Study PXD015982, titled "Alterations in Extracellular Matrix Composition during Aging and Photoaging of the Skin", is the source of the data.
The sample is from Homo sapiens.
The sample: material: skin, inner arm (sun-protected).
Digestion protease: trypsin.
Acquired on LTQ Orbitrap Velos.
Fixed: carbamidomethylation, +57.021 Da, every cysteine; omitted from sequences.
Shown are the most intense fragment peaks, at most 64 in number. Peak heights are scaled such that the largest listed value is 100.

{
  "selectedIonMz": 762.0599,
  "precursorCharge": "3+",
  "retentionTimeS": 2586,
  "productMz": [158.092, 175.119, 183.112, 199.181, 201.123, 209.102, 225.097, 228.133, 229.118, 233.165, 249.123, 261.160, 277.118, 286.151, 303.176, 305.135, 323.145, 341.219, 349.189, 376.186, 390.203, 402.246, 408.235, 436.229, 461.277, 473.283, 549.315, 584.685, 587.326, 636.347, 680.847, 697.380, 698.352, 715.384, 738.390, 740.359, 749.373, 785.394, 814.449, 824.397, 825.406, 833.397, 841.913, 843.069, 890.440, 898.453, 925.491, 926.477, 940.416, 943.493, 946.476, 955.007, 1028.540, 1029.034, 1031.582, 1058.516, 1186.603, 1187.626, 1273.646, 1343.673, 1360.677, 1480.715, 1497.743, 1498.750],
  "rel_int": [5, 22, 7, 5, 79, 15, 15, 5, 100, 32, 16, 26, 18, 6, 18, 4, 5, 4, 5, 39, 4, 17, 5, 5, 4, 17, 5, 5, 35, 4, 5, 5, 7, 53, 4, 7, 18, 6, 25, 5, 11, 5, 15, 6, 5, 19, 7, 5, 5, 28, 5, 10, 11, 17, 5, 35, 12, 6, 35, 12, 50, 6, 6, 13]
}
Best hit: VEFLLNAHSSKDEVQNAVQR
Confidence: 0.99
Molecular formula: C98H158N30O33
Matched intensity: 88%
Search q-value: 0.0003
Protein match: Collagen alpha-3(VI) chain (COL6A3, P12111)
Residues: 1282-1301
Taxon: Homo sapiens
Neutral mass: 2283.158 Da
Residues the ladder does not order: V1-E2, N6-A7
Fragment assignments:
y1-NH3	158.092
y1	175.119
a2	201.123
internal AH	209.102
internal HS	225.097
internal LN	228.133
b2	229.118
internal FL-CO	233.165
internal EF-CO	249.123
internal FL	261.160
internal EF	277.118
y2-NH3	286.151
y2	303.176
internal NAH	323.145
internal LLN	341.219
b3	376.186
internal EFL	390.203
y3	402.246
internal LNAH	436.229
y4	473.283
y5	587.326
y12++	680.847
y6-NH3	698.352
y6	715.384
y13-H2O++	740.359
y13++	749.373
b14++	785.394
y7	814.449
y15-NH3++	833.397
y15++	841.913
y16++	898.453
y8-H2O	925.491
y8-NH3	926.477
y8	943.493
y17-NH3++	946.476
y17++	955.007
y18++	1028.540
y18++ isotope	1029.034
y9	1058.516
y10	1186.603
y11	1273.646
y12	1360.677
y13-NH3	1480.715
y13	1497.743